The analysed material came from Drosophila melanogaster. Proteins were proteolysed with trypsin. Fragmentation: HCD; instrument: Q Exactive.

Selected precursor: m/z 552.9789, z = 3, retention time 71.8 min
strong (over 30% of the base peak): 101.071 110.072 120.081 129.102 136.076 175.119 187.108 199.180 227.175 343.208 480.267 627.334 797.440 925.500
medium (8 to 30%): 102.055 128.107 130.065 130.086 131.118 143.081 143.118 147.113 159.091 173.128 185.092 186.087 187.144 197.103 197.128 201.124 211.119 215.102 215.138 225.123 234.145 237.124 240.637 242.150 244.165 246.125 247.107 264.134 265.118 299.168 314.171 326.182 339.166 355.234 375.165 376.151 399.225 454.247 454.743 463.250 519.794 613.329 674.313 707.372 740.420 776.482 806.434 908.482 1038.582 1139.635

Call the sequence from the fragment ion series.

Precursor (3+) at m/z 552.9789: neutral mass 1655.915 Da.

Reading the y ions from the C-terminus, with water plus a proton (19.018) as the start:
y1 175.119: +156.101 = R
y3 343.208: +168.089 = a gap that may be A + P (this step gives no order)
y4 480.267: +137.059 = H
y5 627.334: +147.067 = F
y6 740.420: +113.086 = L/I
y7 797.440: +57.020 = G
y8 925.500: +128.060 = Q
y9 1038.582: +113.082 = L/I
y10 1139.635: +101.053 = T
From the final y ion to the full peptide (MH+): 517.29 = an unassigned stretch

b ladder, starting at 1.007 for a proton, read from the N-terminus:
b2 227.175: +226.168 = possibly L/I + L/I
b3 355.234: +128.059 = Q

Between the cleavages of b 355.234 and y 1139.635, by the precursor mass: 163.06 = Y

Together the steps give [226.168 Da]QYTLQGLFH[168.089 Da]R, with each open stretch written as its mass. Each L may be isoleucine.

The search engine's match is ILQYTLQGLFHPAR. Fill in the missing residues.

226.168: IL, 226.168 by calculation
168.089: PA, 168.090 by calculation
The peptide's calculated mass is 1655.915 Da.

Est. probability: 99%
Assigned peaks: 101.07 imm(Q), 110.07 imm(H), 120.08 imm(F), 136.08 imm(Y), 175.12 y1, 186.09 int. QG, 187.14 int. TL-CO, 197.13 int. TL-H2O, 199.18 a2, 215.14 int. TL, 227.18 b2, 237.12 int. YT-CO, 240.64 y4++, 242.15 int. LQ, 247.11 int. YT-H2O, 265.12 int. YT, 299.17 int. LQG, 314.17 y5++, 326.18 y3-NH3, 343.21 y3, 355.23 b3, 399.23 y7++, 454.74 y8-NH3++, 463.25 y8++, 480.27 y4, 519.79 y9++, 627.33 y5, 707.37 y12-NH3++, 740.42 y6, 797.44 y7, 925.50 y8, 1038.58 y9, 1139.64 y10